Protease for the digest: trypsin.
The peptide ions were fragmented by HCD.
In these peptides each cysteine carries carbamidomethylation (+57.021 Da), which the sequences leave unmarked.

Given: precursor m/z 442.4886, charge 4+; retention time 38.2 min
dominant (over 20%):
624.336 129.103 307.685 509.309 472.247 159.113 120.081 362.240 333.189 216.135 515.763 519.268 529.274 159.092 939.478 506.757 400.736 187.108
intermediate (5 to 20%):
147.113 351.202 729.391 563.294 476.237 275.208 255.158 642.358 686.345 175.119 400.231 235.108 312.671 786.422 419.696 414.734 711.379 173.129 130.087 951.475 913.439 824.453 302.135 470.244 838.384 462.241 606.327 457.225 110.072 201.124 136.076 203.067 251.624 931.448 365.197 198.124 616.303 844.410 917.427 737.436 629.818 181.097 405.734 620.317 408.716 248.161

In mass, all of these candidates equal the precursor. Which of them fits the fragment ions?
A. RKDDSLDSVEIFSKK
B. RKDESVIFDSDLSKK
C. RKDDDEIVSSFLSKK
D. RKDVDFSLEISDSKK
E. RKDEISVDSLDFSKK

Final answer: E, RKDEISVDSLDFSKK. A count of matched b and y ions gives 8 for A, 10 for B, 5 for C, 4 for D and 20 for E.

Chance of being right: 99%
Labelled peaks:
* 120.081 = F immonium
* 129.103 = y1-H2O
* 130.087 = y1-NH3
* 147.113 = y1
* 159.113 = internal SV-CO
* 173.129 = internal IS-CO
* 187.108 = internal SV
* 198.124 = internal SK-H2O
* 201.124 = internal IS
* 203.067 = internal DS
* 216.135 = internal SK
* 235.108 = internal FS
* 255.158 = y4^2
* 275.208 = y2
* 302.135 = internal SVD
* 312.671 = y5^2
* 362.240 = y3
* 365.197 = b6^2
* 400.231 = b3
* 414.734 = b7^2
* 470.244 = y8^2
* 472.247 = b8^2
* 506.757 = b9-H2O^2
* 509.309 = y4
* 515.763 = b9^2
* 529.274 = b4
* 563.294 = y10^2
* 606.327 = y5-H2O
* 624.336 = y5
* 629.818 = b11^2
* 642.358 = b5
* 711.379 = b6-H2O
* 729.391 = b6
* 824.453 = y7
* 939.478 = y8